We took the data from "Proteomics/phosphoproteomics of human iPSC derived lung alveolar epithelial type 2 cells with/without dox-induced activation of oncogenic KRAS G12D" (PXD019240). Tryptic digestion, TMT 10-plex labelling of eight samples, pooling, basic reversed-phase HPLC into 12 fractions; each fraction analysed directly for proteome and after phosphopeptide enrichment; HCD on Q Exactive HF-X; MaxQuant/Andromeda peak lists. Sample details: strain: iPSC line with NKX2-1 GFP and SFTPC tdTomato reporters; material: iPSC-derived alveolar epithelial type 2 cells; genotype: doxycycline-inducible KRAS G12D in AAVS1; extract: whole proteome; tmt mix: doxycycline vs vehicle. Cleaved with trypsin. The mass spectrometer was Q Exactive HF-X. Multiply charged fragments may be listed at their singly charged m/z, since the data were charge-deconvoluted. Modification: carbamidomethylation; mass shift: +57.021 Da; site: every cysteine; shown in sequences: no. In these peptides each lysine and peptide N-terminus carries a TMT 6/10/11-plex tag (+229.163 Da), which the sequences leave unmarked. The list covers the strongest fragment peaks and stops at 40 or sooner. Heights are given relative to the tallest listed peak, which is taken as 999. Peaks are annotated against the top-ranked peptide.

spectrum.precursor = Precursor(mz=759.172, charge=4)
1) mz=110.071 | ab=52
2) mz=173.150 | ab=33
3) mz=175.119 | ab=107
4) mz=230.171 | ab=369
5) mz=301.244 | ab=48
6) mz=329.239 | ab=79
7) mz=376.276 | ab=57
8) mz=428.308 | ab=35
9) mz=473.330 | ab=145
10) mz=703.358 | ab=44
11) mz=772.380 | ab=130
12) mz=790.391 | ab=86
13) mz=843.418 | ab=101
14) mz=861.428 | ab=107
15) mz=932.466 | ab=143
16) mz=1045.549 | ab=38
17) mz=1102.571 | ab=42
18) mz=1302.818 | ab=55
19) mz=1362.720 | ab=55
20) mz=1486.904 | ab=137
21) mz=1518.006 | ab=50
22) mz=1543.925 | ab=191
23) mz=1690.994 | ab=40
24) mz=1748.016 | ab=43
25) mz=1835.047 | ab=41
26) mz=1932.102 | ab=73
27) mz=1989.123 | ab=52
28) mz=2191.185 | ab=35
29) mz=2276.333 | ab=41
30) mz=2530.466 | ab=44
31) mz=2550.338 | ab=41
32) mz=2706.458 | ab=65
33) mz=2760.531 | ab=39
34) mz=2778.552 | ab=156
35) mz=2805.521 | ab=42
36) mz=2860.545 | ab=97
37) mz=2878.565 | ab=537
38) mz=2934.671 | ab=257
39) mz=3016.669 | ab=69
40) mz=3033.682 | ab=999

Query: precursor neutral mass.
3032.659 Da; that is (m/z − 1.00728) times 4.

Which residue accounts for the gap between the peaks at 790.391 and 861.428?
gap=71.037; residue=alanine (A); residue mass=71.037

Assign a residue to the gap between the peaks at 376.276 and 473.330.
The observed gap, 97.054, agrees with the residue mass of proline (P), 97.053.

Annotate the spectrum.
{"tag ion": 230.171, "y1": 376.276, "y2": 473.330, "b7": 703.358, "b8-H2O": 772.380, "b8": 790.391, "b9-H2O": 843.418, "b9": 861.428, "b10": 932.466, "b11": 1045.549, "b12": 1102.571, "y9": 1302.818, "y11": 1486.904, "y12": 1543.925, "y13": 1690.994, "y14": 1748.016, "y15": 1835.047, "y16": 1932.102, "y17": 1989.123, "p": 3033.682}

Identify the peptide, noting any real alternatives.
1. ASGSGGGSAALGPSGFGPSGGSGTKLPK (0.99)

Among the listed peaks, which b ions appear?
b7, b8, b9, b10, b11 and b12.

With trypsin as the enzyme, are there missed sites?
1; cleavage was missed after K25.